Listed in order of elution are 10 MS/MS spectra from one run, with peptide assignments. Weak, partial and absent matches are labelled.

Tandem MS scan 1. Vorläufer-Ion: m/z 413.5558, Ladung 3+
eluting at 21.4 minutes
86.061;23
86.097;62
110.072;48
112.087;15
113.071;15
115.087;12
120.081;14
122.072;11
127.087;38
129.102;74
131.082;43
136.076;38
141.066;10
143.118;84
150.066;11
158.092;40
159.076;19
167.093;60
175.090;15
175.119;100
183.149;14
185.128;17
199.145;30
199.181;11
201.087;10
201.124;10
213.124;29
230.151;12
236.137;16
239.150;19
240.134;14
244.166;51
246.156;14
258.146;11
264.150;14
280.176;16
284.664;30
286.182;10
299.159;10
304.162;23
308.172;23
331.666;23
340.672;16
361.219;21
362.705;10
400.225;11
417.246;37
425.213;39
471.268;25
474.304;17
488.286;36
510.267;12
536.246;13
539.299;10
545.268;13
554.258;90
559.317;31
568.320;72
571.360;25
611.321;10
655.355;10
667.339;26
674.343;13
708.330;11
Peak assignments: 175.119: y1, 304.162: y2, 417.246: y3, 488.286: y4, 559.317: y5, 674.343: y6, 308.172: b2, 340.672: b5++, 158.092: y1-NH3, 331.666: b5-H2O++, 167.093: a1, 280.176: a2, 86.097: immonium L/I, 110.072: immonium H, 112.087: immonium R-NH3
Candidate: H(+57.02)LEKDAALER [0.40]; or (+57.02)-HLEKDAALER [0.25]; or something else [0.35]
Same sequence; the site is what is uncertain.

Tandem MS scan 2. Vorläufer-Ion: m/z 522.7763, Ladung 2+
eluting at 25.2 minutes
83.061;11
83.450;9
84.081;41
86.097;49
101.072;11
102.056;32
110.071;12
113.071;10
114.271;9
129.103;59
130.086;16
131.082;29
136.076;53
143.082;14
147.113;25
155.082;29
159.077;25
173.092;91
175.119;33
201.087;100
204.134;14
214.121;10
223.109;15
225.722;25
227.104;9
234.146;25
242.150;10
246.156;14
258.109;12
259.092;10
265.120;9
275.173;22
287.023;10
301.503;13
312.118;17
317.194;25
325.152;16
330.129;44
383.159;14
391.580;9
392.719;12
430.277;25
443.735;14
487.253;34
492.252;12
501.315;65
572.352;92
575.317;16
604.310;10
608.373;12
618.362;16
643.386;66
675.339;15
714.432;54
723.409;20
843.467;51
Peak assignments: 175.119: y1, 246.156: y2, 317.194: y3, 430.277: y4, 501.315: y5, 572.352: y6, 643.386: y7, 714.432: y8, 843.467: y9, 201.087: b2, 330.129: b3, 312.118: b3-H2O, 383.159: b4-H2O, 173.092: a2, 143.082: int(AA), 214.121: int(AAA), 259.092: int(EE), 86.097: immonium L/I, 102.056: immonium E
Candidate: AEEAAAAIAAR isolated at M+1 [0.90]

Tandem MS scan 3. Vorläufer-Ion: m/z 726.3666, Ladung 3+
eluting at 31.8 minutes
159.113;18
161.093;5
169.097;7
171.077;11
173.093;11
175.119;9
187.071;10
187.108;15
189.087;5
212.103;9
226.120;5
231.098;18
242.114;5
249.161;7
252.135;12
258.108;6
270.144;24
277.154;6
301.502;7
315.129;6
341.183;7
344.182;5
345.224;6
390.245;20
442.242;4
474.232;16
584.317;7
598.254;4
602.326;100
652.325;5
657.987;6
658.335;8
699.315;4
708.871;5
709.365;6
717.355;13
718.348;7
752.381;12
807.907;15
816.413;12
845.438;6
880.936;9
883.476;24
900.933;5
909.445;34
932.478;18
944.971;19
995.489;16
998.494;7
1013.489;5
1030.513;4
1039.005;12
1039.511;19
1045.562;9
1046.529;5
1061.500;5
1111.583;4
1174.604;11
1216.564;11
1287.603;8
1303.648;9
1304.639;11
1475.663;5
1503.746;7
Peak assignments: 390.245: y3, 602.326: y5, 717.355: y6, 845.438: y7, 932.478: y8, 1045.562: y9, 1174.604: y10, 1303.648: y11, 652.325: y11++, 708.871: y12++, 752.381: y13++, 816.413: y14++, 880.936: y15++, 909.445: y16++, 944.971: y17++, 995.489: y18++, 1039.005: y19++, 187.108: b2, 584.317: y5-H2O, 807.907: y14-NH3++, 900.933: y16-NH3++, 169.097: b2-H2O, 270.144: b3-H2O, 341.183: b4-H2O, 159.113: a2, 161.093: int(ST-CO), 171.077: int(ST-H2O), 173.093: int(TA), 187.071: int(GE), 189.087: int(ST), 258.108: int(EQ), 315.129: int(GEQ), 1039.511: y19++ isotope
Candidate: VSTAGEQSLEELSKDPDRSK isolated at M+1 [0.99]

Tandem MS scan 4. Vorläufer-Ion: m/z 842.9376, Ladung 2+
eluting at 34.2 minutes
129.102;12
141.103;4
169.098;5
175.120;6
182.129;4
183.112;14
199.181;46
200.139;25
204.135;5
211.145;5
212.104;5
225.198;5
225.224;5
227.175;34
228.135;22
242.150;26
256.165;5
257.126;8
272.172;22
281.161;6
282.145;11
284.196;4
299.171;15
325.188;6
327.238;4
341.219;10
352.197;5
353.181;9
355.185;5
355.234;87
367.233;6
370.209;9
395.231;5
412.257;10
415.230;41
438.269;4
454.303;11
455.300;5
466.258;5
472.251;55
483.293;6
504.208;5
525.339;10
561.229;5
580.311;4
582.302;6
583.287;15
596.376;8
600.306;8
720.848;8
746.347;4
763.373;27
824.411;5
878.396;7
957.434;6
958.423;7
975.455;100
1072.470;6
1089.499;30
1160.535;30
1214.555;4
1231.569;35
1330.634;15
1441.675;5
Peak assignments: no ion series assigned
Candidate: unassigned

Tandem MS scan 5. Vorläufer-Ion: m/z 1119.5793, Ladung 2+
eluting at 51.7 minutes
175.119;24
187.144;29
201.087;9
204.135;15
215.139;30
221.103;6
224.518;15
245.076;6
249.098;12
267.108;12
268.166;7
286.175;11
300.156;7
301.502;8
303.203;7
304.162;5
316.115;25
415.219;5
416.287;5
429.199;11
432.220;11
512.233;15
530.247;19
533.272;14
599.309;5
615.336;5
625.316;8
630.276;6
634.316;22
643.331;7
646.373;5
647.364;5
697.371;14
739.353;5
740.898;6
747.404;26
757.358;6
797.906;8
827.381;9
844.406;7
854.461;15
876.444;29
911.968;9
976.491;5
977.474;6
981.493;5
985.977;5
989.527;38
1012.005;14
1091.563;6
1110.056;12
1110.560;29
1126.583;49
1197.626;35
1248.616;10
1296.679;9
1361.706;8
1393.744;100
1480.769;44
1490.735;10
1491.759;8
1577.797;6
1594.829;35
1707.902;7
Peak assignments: 175.119: y1, 304.162: y2, 432.220: y4, 533.272: y5, 634.316: y6, 747.404: y7, 876.444: y8, 989.527: y9, 1126.583: y10, 1197.626: y11, 599.309: y11++, 1296.679: y12, 1393.744: y13, 697.371: y13++, 1480.769: y14, 740.898: y14++, 1594.829: y15, 797.906: y15++, 1707.902: y16, 854.461: y16++, 911.968: y17++, 976.491: y18++, 1012.005: y19++, 215.139: b2, 286.175: b3, 415.219: b4, 530.247: b5, 643.331: b6, 844.406: b8, 1248.616: b12, 1361.706: b13, 1490.735: b14, 1577.797: y15-NH3, 268.166: b3-H2O, 512.233: b5-H2O, 625.316: b6-H2O, 739.353: b7-H2O, 827.381: b8-NH3, 187.144: a2, 615.336: a6, 1110.056: precursor-H2O++, 1110.560: precursor-NH3++, 201.087: int(AE), 245.076: int(ED), 316.115: int(AED), 429.199: int(LAED)
Candidate: TLAEDLNSPVAHLELTTGAER isolated at M+1 [0.99]

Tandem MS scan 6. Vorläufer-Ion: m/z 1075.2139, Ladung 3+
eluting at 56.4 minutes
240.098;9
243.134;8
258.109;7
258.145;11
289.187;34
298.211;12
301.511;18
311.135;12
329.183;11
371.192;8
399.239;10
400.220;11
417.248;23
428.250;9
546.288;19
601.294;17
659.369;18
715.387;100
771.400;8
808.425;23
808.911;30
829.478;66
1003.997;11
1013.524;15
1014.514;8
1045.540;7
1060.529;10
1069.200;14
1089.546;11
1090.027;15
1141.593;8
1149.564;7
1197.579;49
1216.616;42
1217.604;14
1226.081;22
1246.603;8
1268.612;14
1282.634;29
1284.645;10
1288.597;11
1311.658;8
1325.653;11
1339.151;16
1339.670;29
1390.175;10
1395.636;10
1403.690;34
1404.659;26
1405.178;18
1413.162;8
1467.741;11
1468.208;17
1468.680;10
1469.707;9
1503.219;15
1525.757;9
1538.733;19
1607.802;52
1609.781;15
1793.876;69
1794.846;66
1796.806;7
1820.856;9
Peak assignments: 289.187: y3, 417.248: y4, 546.288: y5, 659.369: y6, 829.478: y8, 1045.540: y10, 715.387: y13++, 808.425: y15++, 1003.997: y18++, 298.211: b3, 1216.616: b12, 1607.802: b15, 1793.876: b17, 1089.546: b20++, 1197.579: b22++, 1226.081: b23++, 1282.634: b24++, 1339.151: b25++, 1403.690: b26++, 1467.741: b27++, 1503.219: b28++, 1538.733: b29++, 400.220: y4-NH3, 1069.200: precursor-NH3+++, 240.098: int(EQ-H2O), 243.134: int(LE), 258.109: int(EQ), 371.192: int(LEQ)
Candidate: ALLTGTTEGRTDYLDADLRDTDGILEQAAK isolated at M+1 [0.90]

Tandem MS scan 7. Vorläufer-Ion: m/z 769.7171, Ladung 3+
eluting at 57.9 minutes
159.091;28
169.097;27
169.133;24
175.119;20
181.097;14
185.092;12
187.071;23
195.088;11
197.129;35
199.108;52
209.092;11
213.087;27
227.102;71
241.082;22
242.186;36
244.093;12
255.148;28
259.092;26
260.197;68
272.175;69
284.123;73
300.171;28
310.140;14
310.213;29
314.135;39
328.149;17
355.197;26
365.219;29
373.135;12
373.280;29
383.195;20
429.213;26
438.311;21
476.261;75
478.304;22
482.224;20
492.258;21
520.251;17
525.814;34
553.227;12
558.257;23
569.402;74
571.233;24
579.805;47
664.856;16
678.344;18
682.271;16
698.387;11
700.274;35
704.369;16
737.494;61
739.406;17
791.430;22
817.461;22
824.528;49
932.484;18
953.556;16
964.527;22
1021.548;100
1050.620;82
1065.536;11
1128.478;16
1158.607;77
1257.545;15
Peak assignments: 260.197: y2, 373.280: y3, 569.402: y5, 737.494: y7, 824.528: y8, 953.556: y9, 1050.620: y10, 525.814: y10++, 300.171: b2, 429.213: b3, 558.257: b4, 1128.478: b10, 242.186: y2-H2O, 272.175: a2, 244.093: int(EGG), 310.140: int(EPT-H2O), 310.213: int(PVL), 314.135: int(PES), 328.149: int(EPT), 365.219: int(PAPV), 373.135: int(EGGE), 438.311: int(PVLK), 478.304: int(PAPVL), 482.224: int(PESPA), 571.233: int(PTEGGE), 159.091: immonium W
Candidate: WIEEPTEGGEEPESPAPVLKL [0.99]

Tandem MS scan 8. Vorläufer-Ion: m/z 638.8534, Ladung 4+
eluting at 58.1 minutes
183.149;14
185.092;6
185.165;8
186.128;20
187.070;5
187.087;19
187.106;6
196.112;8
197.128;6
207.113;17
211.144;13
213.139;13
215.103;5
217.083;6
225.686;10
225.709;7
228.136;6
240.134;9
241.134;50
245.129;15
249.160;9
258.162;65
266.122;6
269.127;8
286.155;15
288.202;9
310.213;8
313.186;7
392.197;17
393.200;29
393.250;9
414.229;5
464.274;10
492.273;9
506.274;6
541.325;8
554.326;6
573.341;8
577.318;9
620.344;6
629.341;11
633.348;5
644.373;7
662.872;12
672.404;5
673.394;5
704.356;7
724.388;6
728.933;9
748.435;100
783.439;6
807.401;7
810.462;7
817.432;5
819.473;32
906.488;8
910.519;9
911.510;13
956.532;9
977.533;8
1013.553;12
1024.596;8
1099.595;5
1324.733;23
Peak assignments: 288.202: y2, 748.435: y6, 819.473: y7, 956.532: y8, 1013.553: y9, 662.872: y12++, 286.155: b2, 258.162: a2, 266.122: int(GHA), 506.274: int(PTLGH)
Candidate: WVLGSMGPGTKLPTLGHAPYTVLR isolated at M+1 [0.90]

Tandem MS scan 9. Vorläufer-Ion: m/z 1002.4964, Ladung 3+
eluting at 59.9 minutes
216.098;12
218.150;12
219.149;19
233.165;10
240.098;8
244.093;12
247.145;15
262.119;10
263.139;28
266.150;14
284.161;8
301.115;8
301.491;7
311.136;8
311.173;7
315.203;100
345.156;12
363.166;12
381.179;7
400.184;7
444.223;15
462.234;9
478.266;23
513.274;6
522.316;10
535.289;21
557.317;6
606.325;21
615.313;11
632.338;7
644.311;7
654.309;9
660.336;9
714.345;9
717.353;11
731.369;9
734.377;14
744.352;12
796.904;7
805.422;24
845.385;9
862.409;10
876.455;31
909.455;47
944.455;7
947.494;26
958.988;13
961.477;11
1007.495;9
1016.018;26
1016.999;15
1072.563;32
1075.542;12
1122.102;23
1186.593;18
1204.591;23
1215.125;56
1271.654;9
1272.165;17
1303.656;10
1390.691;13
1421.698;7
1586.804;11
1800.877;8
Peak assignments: 218.150: y2, 315.203: y3, 478.266: y4, 535.289: y5, 606.325: y6, 734.377: y7, 805.422: y8, 876.455: y9, 947.494: y10, 1075.542: y11, 1204.591: y12, 1390.691: y14, 1586.804: y16, 660.336: b6, 731.369: b7, 862.409: b8, 961.477: b9, 1303.656: b13, 1800.877: b18, 717.353: y7-NH3, 1186.593: y12-H2O, 714.345: b7-NH3, 845.385: b8-NH3, 944.455: b9-NH3, 233.165: a2, 632.338: a6, 216.098: int(NE-CO), 244.093: int(NE), 266.150: int(PVS-H2O), 284.161: int(PVS), 301.115: int(NEG), 400.184: int(NEGV)
Candidate: FINEGVAMVGEGVDPVSVEQAAAQAGYPAK isolated at M+1 [0.99]

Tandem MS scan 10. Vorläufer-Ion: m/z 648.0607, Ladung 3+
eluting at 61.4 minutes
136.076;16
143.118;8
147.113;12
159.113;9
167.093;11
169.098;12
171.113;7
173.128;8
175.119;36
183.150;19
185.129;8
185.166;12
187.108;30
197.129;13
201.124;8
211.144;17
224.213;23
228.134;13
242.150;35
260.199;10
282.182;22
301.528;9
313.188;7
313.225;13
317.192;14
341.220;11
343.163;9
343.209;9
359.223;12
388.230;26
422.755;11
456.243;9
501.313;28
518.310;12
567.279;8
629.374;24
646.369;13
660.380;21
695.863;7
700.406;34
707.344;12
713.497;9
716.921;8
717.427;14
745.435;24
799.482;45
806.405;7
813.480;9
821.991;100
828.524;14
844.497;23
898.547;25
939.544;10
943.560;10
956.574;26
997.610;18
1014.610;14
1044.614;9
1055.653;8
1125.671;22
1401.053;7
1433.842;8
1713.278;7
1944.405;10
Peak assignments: 175.119: y1, 317.192: y3, 388.230: y4, 501.313: y5, 629.374: y6, 700.406: y7, 799.482: y8, 898.547: y9, 997.610: y10, 1125.671: y11, 660.380: y12++, 716.921: y13++, 821.991: y15++, 187.108: b2, 1044.614: b9, 813.480: b15++, 169.098: b2-H2O, 282.182: b3-H2O, 159.113: a2, 143.118: int(VA-CO), 171.113: int(VA), 173.128: int(SI-CO), 183.150: int(IP-CO), 185.129: int(LA), 201.124: int(SI), 211.144: int(IP), 228.134: int(QV), 242.150: int(QL), 313.188: int(AQL), 518.310: int(PLIH(+57.02)), 646.369: int(PLIH(+57.02)Q), 745.435: int(PLIH(+57.02)QV), 717.427: y13++ isotope
Candidate: VSIPLIH(+57.02)QVVVAQLAAAR [0.75]; or something else [0.25]

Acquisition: Taxonomy: Streptomyces peucetius subsp. caesius. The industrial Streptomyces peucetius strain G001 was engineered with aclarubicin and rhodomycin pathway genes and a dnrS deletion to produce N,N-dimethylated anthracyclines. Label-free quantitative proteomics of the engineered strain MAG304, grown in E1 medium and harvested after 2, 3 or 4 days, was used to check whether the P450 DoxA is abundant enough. The sample was digested using trypsin. Instrument: Q Exactive HF, HCD.